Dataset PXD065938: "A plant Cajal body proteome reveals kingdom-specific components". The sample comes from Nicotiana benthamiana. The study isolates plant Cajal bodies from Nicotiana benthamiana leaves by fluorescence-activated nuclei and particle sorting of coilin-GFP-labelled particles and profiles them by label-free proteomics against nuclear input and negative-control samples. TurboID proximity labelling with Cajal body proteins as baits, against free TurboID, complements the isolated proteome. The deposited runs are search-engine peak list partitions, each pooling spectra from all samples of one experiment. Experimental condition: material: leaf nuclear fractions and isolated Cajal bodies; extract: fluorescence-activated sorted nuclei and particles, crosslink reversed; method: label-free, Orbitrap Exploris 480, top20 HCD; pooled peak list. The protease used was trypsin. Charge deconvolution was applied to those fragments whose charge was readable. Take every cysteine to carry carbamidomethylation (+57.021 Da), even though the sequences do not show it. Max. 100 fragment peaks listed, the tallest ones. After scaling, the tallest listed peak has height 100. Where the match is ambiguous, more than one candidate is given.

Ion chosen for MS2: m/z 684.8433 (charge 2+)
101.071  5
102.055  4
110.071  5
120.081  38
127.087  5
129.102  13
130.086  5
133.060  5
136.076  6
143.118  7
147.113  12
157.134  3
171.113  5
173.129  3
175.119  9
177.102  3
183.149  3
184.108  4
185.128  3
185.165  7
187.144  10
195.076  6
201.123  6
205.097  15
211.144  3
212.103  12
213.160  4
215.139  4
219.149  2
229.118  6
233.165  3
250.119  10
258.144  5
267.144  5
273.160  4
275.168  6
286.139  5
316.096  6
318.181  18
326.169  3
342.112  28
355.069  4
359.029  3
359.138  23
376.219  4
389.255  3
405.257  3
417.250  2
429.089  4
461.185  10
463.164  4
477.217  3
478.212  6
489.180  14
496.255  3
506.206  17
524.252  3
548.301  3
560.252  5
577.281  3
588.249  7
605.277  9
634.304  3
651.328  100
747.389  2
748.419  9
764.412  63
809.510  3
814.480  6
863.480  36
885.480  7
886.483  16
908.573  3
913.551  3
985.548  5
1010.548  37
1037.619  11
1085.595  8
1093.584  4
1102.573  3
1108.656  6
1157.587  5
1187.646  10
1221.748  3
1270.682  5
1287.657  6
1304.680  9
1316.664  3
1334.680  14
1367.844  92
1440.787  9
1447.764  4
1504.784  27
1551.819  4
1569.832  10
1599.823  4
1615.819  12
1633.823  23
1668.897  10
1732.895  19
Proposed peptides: {"(+26.02)-QGM(+15.99)FVIPFMTR": "85%"}
Theoretical neutral mass: 1367.6730 Da
Precursor error: -0.7 ppm
Intensity explained: 44%
Bonds covered: 6 of 10
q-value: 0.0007
Neutral mass: 1367.672 Da
Order not fixed by the main ion series: Q1-G2, P7-T10
Peak identities: 101.071 is immonium Q, 120.081 is immonium F, 127.087 is a1+, 175.119 is y1+, 183.149 is IP-CO internal, 184.108 is a2+, 185.165 is VI-CO internal, 195.076 is b2-NH3+, 211.144 is IP internal, 212.103 is b2+, 213.160 is VI internal, 326.169 is y5++, 342.112 is b3-NH3+, 359.138 is b3+, 477.217 is PFMT internal, 478.212 is a4+, 489.180 is b4-NH3+, 506.206 is b4+, 577.281 is a5+, 588.249 is b5-NH3+, 605.277 is b5+, 634.304 is y5-NH3+, 651.328 is y5+, 747.389 is y6-NH3+, 764.412 is y6+, 863.480 is y7+, 1010.548 is y8+, 1093.584 is y9-CH4SO+, 1157.587 is y9+